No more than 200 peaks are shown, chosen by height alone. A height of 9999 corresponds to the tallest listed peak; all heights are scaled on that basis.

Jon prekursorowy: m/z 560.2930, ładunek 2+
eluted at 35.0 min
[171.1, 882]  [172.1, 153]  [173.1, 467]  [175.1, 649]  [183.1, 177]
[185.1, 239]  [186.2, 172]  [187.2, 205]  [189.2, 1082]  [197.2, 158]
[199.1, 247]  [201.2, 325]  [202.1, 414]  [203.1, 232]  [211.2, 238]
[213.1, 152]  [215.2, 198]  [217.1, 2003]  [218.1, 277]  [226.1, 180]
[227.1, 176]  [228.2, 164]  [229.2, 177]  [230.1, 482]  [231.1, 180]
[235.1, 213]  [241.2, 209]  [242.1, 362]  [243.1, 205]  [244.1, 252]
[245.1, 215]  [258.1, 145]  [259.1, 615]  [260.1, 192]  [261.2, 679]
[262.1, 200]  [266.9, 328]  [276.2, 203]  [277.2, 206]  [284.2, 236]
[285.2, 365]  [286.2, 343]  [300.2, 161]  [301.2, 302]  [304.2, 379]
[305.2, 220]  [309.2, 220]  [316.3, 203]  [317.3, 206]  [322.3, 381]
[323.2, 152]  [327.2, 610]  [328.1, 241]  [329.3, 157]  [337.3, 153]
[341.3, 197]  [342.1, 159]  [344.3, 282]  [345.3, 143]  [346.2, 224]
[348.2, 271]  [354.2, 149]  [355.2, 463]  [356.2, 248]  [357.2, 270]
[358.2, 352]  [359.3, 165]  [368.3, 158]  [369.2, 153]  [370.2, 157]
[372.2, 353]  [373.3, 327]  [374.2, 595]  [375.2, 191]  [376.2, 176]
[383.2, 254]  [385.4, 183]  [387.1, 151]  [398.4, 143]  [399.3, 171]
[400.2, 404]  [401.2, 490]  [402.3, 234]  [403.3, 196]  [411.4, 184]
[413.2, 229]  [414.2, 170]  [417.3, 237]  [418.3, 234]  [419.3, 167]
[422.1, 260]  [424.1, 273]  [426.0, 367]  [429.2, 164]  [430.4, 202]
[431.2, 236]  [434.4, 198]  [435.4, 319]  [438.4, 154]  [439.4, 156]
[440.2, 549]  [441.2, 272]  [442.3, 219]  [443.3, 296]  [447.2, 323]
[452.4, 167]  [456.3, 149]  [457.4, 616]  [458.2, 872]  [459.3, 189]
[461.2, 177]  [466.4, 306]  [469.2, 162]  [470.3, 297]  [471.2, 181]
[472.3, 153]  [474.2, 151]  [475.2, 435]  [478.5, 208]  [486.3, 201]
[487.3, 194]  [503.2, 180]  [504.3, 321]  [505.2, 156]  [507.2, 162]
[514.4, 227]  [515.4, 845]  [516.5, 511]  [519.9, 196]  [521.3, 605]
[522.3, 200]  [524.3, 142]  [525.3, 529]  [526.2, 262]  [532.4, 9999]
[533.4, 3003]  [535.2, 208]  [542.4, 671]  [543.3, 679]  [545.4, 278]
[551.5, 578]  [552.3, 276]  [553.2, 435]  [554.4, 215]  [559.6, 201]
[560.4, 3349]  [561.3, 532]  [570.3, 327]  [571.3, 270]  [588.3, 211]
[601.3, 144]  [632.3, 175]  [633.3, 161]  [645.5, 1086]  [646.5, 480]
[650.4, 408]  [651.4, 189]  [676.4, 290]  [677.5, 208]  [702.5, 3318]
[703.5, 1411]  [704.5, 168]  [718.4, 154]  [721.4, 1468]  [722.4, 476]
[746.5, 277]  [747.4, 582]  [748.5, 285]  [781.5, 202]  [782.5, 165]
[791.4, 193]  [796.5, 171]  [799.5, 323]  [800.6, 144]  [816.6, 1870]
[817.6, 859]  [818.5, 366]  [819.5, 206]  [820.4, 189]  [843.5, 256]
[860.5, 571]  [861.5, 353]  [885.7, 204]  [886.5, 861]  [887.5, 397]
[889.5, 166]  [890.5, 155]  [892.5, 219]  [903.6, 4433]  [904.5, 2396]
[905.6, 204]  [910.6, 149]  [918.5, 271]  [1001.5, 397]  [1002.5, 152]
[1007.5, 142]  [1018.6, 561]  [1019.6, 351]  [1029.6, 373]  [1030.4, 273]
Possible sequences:
#1 TDSNGLPLFR (99%)
Modifications: none
Calculated monoisotopic mass: 1118.5720 Da
Precursor error: -0.5 ppm
Explained intensity: 45%
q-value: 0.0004
Residues the ladder does not order: none
Identified fragments:
y1 175.1
a2 189.2
b2-H2O 199.1
b2 217.1
a3 276.2
b3 304.2
y2 322.3
b4-H2O 400.2
b4-NH3 401.2
y3-H2O 417.3
y3 435.4
b5-NH3 458.2
b5-NH3 isotope 459.3
b5 475.2
y4-H2O 514.4
y4-NH3 515.4
y4 532.4
y4 isotope 533.4
b6-H2O 570.3
b6 588.3
y5 645.5
y5 isotope 646.5
y6 702.5
y6 isotope 703.5
y7 816.6
y7 isotope 817.6
y8-NH3 886.5
y8-NH3 isotope 887.5
y8 903.6
y8 isotope 904.5
y9 1018.6
y9 isotope 1019.6

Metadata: For digestion, trypsin was used. Data were collected with HCD fragmentation on Orbitrap Fusion Lumos. MS2 resolution: low (0.5 m/z tolerance).